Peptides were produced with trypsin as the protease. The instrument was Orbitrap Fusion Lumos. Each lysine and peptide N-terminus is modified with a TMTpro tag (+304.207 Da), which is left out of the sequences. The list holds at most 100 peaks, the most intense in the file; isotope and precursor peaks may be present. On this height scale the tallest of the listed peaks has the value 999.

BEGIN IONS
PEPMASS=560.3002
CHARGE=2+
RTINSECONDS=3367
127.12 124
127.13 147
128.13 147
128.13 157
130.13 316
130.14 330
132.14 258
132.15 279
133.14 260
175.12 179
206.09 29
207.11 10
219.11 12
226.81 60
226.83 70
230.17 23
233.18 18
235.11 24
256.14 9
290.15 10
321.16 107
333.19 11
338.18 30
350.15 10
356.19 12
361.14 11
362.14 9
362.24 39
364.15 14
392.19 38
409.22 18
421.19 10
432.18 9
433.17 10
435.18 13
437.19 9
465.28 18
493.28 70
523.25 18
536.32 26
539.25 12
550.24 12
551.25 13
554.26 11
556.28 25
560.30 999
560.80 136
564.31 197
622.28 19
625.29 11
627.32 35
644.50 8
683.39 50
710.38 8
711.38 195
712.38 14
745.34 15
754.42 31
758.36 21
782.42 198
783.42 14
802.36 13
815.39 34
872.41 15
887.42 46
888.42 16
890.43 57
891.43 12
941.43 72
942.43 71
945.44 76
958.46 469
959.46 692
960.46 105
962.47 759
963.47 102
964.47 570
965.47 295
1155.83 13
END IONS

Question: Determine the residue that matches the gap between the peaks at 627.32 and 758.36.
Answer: Delta = 131.04; match: methionine (M) (residue mass 131.04).

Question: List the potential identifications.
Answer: GMAFAYR (0.99)

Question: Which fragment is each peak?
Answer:
mz,ion
560.30,precursor++
130.14,reporter
130.13,reporter
132.15,reporter
133.14,reporter
132.14,reporter
782.42,b(5)
564.31,b(3)
711.38,b(4)
175.12,y(1)
128.13,reporter
127.13,reporter
128.13,reporter
560.80,precursor++ isotope
127.12,reporter
321.16,y(2)-NH3
493.28,b(2)
683.39,a(4)
362.24,b(1)
392.19,y(3)-NH3
627.32,y(5)
754.42,a(5)
338.18,y(2)
536.32,a(3)
556.28,y(4)
758.36,y(6)
465.28,a(2)
409.22,y(3)
712.38,b(4) isotope
783.42,b(5) isotope
421.19,internal MAFA
350.15,internal MAF
290.15,internal AFA